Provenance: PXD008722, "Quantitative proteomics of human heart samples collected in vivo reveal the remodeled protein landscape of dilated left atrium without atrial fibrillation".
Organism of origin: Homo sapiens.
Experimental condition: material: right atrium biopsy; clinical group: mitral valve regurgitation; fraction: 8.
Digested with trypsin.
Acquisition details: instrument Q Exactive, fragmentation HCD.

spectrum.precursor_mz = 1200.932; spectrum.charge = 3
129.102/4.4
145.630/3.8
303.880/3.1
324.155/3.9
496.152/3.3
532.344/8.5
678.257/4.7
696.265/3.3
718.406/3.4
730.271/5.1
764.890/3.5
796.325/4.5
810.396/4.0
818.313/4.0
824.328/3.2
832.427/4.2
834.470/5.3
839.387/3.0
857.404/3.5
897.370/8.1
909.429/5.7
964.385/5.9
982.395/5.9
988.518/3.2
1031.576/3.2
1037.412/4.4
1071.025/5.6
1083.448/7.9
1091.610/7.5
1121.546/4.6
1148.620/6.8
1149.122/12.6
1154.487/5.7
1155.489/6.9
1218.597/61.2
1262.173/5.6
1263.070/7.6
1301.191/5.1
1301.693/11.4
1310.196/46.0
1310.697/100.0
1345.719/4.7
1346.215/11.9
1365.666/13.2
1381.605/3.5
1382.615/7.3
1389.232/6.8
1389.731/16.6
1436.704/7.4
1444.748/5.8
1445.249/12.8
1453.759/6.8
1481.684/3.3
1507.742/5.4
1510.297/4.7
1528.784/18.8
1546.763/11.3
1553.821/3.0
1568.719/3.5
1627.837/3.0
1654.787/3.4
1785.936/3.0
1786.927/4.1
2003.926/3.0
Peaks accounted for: 532.34 [y5]; 718.41 [y7]; 1031.58 [y10]; 1528.78 [y15]; 764.89 [y15++]; 1627.84 [y16]; 1785.94 [y18]; 1148.62 [y23++]; 1310.20 [y26++]; 1345.72 [y27++]; 1389.23 [y28++]; 496.15 [b4]; 696.27 [b6]; 824.33 [b7]; 982.40 [b9]; 129.10 [y1-H2O]; 1301.19 [y26-H2O++]; 1301.69 [y26-NH3++]; 1444.75 [y29-NH3++]; 678.26 [b6-H2O]; 964.39 [b9-H2O]; 1654.79 [b33-H2O++]; 324.16 [int(PPE)]; 1149.12 [y23++ isotope]; 1310.70 [y26++ isotope]; 1346.22 [y27++ isotope]; 1389.73 [y28++ isotope]; 1445.25 [y29-NH3++ isotope]; 1786.93 [y18 isotope]
Likeliest peptide: TSM[Oxidation]C[Carbamidomethyl]SIQSAPPEPATLKGTVPDDAVEALADSLGKK
How sure: 0.90
Modified residues: oxidation on M3 and carbamidomethylation on C4
Chemical formula: C152H254N40O56S2
Matched intensity: 57%
Bonds covered: 12 of 34
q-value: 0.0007
From protein: Calpastatin (CAST, P20810)
Residues: 410-444
Protein's organism: Homo sapiens
Measured neutral mass: 3599.774 Da